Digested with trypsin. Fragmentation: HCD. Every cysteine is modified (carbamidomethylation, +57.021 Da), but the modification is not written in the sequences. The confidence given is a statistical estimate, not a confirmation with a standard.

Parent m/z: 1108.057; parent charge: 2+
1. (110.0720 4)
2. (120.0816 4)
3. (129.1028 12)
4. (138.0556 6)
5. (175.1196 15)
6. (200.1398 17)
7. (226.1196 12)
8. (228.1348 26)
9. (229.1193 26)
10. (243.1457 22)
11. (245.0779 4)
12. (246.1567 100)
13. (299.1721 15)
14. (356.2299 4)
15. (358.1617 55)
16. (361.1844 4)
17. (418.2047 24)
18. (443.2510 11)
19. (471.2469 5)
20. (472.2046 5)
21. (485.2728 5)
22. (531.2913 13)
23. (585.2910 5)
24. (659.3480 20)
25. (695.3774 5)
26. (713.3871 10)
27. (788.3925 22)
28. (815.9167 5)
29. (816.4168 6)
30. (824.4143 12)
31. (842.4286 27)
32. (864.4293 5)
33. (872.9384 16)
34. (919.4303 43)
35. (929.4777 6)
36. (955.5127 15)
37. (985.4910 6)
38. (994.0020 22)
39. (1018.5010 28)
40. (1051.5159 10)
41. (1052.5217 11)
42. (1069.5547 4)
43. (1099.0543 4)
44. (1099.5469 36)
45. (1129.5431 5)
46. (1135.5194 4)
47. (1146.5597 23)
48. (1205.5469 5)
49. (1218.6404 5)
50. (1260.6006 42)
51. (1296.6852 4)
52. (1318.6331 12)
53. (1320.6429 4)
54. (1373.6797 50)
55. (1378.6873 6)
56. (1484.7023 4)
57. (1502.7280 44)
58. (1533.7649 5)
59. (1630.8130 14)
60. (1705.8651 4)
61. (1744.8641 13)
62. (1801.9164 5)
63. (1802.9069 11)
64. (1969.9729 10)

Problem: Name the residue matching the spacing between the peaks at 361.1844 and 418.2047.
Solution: gap=57.0203; residue=glycine (G); residue mass=57.0215

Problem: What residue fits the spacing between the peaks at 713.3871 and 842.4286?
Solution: The interval measures 129.0415 and matches glutamate (E), residue mass 129.0426.

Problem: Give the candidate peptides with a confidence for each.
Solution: IDEINKELNQVMEQLGDAR [almost certain]

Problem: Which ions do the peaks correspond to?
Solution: 175.1196 y1, 200.1398 int. IN-CO, 228.1348 int. IN, 229.1193 b2, 243.1457 int. NK, 245.0779 int. DE, 246.1567 y2, 299.1721 int. QLG, 356.2299 int. INK, 358.1617 b3, 361.1844 y3, 418.2047 y4, 443.2510 a4, 471.2469 b4, 472.2046 int. DEIN, 485.2728 int. EINK, 531.2913 y5, 585.2910 b5, 659.3480 y6, 695.3774 b6-H2O, 713.3871 b6, 788.3925 y7, 815.9167 y14++, 816.4168 y14++ M+1, 824.4143 b7-H2O, 842.4286 b7, 864.4293 y15-NH3++, 872.9384 y15++, 919.4303 y8, 929.4777 y16++, 955.5127 b8, 985.4910 b17++, 994.0020 y17++, 1018.5010 y9, 1051.5159 y18++, 1052.5217 b9-NH3, 1069.5547 b9, 1099.0543 p-H2O++, 1099.5469 p-NH3++, 1129.5431 y10-NH3, 1146.5597 y10, 1260.6006 y11, 1296.6852 b11, 1373.6797 y12, 1502.7280 y13, 1630.8130 y14, 1744.8641 y15, 1969.9729 b17

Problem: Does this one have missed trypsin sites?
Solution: Yes: after K6 (1 in all).

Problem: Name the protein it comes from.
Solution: Structural maintenance of chromosomes protein 1A (SMC1A, Q14683), residues 470 to 488.